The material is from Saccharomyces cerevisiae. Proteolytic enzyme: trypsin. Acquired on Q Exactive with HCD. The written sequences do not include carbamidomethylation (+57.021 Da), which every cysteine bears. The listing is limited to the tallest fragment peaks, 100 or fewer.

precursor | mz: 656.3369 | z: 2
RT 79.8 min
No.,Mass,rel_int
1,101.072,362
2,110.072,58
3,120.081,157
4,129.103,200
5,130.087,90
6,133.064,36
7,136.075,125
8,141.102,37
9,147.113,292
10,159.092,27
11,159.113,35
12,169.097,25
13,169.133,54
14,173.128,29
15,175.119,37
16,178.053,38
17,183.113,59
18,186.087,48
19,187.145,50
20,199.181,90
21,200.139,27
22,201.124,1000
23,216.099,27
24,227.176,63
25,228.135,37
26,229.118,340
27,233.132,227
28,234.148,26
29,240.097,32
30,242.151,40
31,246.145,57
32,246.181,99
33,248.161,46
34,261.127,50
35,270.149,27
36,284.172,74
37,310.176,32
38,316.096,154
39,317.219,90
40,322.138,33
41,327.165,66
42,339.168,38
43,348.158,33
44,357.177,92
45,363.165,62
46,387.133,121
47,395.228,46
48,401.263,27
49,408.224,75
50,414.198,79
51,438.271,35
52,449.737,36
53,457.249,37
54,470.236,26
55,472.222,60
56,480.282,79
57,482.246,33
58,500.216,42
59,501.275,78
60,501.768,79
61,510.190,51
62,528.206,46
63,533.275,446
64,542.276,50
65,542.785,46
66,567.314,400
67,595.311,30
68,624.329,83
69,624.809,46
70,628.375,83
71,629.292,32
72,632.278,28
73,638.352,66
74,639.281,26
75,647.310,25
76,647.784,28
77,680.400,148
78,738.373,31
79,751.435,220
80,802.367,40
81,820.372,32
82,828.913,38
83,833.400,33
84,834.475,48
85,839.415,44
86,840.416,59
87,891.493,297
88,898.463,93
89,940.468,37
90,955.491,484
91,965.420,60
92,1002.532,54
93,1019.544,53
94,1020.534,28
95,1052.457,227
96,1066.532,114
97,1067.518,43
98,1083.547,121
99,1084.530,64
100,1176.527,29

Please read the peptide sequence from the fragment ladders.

Converting the precursor at m/z 656.3369 (2+) to neutral mass gives 1310.659 Da.

From the C-terminus, the y series, with water plus one proton (19.018) as its origin:
y1 147.113: +128.095 = K
y2 246.181: +99.068 = V
y3 317.219: +71.038 = A
y4 480.282: +163.063 = Y
y5 567.314: +87.032 = S
y6 680.400: +113.086 = L/I
y7 751.435: +71.035 = A
y8 898.463: +147.028 = M(+15.99)
y9 955.491: +57.028 = G
y10 1083.547: +128.056 = Q
Gap between the last y ion and the whole peptide (MH+): 228.12 = a mass that would fit D + L/I, or E + V

From the N-terminus, the b series, with one proton (1.007) as its origin:
b2 229.118: +228.111 = a mass that would fit D + L/I, or E + V, or M + P
b3 357.177: +128.059 = Q
b4 414.198: +57.021 = G
b6 632.278: +218.080 = a mass that would fit A + M(+15.99), or M + S

These steps get as far as {228.111}QGM[Oxidation]ALSYAVK, leaving the gaps open. Each L may be isoleucine.

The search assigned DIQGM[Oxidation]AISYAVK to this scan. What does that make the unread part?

DI accounts for the 228.111 gap (calc. 228.111).
Calculated mass 1310.654 Da; observed 1310.659 Da.

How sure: 99%
Peaks accounted for: y1 +K 147.11, y2 +V 246.18, y3 +A 317.22, y4 +Y 480.28, y5 +S 567.31, y6 +I 680.40, y7 +A 751.44, y8 +M[Oxidation] 898.46, y8²⁺ 449.74, y9 +G 955.49, y10 +Q 1083.55, y10²⁺ 542.28, b2 +DI 229.12, b3 +Q 357.18, b4 +G 414.20, b6 +M[Oxidation]A 632.28, y1-H2O 129.10, y1-NH3 130.09, y8-CH4SO 834.48, y9-CH4SO 891.49, y10-NH3 1066.53, y10-H2O²⁺ 533.28, b3-H2O 339.17, a2 201.12, internal QG 186.09, internal IQ 242.15, internal SYA 322.14, immonium Q 101.07, immonium Y 136.08